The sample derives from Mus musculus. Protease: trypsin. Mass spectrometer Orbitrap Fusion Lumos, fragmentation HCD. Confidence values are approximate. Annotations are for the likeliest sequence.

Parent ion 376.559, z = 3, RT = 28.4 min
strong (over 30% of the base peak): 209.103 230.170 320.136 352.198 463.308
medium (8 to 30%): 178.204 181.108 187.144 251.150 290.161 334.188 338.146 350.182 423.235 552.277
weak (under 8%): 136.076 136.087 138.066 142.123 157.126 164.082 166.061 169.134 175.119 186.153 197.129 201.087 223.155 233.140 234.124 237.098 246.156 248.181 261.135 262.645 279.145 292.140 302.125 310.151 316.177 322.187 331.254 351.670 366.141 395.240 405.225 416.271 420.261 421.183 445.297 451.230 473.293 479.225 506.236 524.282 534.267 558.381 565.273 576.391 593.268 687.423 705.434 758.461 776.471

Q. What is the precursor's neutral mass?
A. Take the m/z, subtract 1.00728, multiply what remains by 3, and you get 1126.655 Da.

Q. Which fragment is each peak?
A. y2 463.31, y3 576.39, y4 705.43, y5 776.47, b3 352.20, b4 423.24, b5 552.28, y2-H2O 445.30, y2-H2O²⁺ 223.16, y3-H2O 558.38, y4-H2O 687.42, y5-H2O 758.46, b2-H2O 197.13, b3-H2O 334.19, b4-H2O 405.23, b5-H2O 534.27, a2 187.14, a4 395.24, a5 524.28, internal-HA-CO 181.11, internal-AE 201.09, internal-HA 209.10, internal-IH 251.15, internal-HAE-H2O 320.14, internal-IHA 322.19, internal-HAE 338.15, internal-IHAE 451.23, cleaved tag 230.17

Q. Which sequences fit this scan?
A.
#1 TIHAELSK[TMT6plex] (confidence 98%)

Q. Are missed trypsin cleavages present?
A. Zero missed sites.